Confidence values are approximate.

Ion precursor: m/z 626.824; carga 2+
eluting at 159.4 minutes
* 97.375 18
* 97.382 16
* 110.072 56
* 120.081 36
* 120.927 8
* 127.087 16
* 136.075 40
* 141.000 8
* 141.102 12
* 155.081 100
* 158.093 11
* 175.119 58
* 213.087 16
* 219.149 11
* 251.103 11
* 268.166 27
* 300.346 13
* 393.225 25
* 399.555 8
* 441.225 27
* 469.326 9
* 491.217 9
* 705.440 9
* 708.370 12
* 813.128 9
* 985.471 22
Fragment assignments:
120.081	imm. F
127.087	a2
136.075	imm. Y
155.081	b2
158.093	y1-17
175.119	y1
268.166	b3
393.225	y3
708.370	y6
985.471	y8
Likeliest peptide: PGLYNSLDAFR, probability 99%
Modifications: none
Formula: C57H85N15O17
Cleavages seen: 5 of 10
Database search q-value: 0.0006
Specificity: one end was not made by the enzyme

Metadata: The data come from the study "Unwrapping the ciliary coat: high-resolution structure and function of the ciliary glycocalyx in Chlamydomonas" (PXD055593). Sample organism: Chlamydomonas reinhardtii. Sample conditions: strain: M32; genotype: wild type; material: isolated cilia. The proteins underwent trypsin digestion. Instrument: Q Exactive HF (fragmentation by HCD).